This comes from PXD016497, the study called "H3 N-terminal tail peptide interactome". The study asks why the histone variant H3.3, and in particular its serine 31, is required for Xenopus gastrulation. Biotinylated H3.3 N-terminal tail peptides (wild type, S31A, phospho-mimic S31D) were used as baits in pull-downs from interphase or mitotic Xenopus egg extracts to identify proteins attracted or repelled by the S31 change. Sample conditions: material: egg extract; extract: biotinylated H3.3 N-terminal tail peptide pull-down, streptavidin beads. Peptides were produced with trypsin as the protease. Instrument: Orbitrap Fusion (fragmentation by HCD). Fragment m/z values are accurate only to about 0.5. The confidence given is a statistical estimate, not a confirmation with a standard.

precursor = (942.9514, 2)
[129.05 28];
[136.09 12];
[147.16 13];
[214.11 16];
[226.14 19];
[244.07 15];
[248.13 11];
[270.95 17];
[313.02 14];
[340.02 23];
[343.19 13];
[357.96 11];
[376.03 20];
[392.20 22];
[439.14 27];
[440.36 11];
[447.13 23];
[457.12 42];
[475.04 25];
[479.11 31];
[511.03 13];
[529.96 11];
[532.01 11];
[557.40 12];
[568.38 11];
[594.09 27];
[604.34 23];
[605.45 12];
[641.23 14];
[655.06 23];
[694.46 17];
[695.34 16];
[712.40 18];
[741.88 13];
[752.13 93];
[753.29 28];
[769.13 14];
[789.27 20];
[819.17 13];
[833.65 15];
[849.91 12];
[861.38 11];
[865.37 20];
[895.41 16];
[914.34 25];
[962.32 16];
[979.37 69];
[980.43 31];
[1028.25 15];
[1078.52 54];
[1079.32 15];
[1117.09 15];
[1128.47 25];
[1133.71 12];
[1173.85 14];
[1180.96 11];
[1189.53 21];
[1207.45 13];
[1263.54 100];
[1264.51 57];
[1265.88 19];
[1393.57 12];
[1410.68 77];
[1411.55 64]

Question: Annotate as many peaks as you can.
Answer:
129.05 y1-H2O
147.16 y1
214.11 b3-H2O
248.13 y2
270.95 b4-H2O
357.96 b5-H2O
376.03 b5
392.20 y4
447.13 a6
457.12 b6-H2O
475.04 b6
479.11 y5
594.09 y6
752.13 y8
753.29 y8 M+1
789.27 b9-H2O
865.37 y9
962.32 y10-NH3
979.37 y10
980.43 y10 M+1
1078.52 y11
1189.53 y12-NH3
1263.54 y13
1264.51 y13 M+1
1393.57 y14-NH3
1410.68 y14
1411.55 y14 M+1

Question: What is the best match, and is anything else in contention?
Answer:
#1 SGSGSVFGQVNLGTDSSGTK (confidence 0.99)

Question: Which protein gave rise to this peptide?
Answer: Germinal-center associated nuclear protein (mcm3ap.L, A0A1L8EWK2), residues 468 to 487.

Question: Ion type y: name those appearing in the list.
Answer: y1, y2, y4, y5, y6, y8, y9, y10, y11, y13 and y14.